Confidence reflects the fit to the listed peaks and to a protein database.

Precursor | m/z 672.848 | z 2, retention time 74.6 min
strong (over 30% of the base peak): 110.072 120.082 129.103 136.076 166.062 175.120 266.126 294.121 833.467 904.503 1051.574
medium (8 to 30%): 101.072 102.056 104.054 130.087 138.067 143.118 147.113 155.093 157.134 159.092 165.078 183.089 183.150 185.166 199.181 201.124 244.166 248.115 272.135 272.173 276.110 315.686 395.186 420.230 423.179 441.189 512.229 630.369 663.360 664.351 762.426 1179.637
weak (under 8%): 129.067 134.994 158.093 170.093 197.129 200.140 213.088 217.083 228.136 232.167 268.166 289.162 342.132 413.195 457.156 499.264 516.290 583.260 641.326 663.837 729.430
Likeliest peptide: (+27.99)-HQFAAVFNINR - 90%
Mods: formylation on the N-terminus; Share of listed intensity explained: 61%; Cleavages seen: 9 of 10; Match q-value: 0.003; Species: Kuenenia stuttgartiensis; Residues whose order the peaks leave open: N8-I9
Labelled peaks: 101.07 [Q immonium] | 110.07 [H immonium] | 120.08 [F immonium] | 138.07 [a1] | 158.09 [y1-NH3] | 166.06 [b1] | 175.12 [y1] | 200.14 [int(NI-CO)] | 228.14 [int(NI)] | 266.13 [a2] | 272.14 [y2-NH3] | 276.11 [b2-H2O] | 289.16 [y2] | 294.12 [b2] | 413.20 [a3] | 423.18 [b3-H2O] | 441.19 [b3] | 499.26 [y4-NH3] | 512.23 [b4] | 516.29 [y4] | 583.26 [b5] | 663.36 [y5] | 663.84 [parent-H2O(2+)] | 762.43 [y6] | 833.47 [y7] | 904.50 [y8] | 1051.57 [y9] | 1179.64 [y10]

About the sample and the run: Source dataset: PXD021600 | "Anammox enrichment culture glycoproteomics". The study's record names Candidatus Kuenenia stuttgartensis and Candidatus Brocadia sapporoensis. The sample: material: enrichment culture biomass. Peptides were generated by digestion with trypsin. Instrument and fragmentation method: Q Exactive, HCD.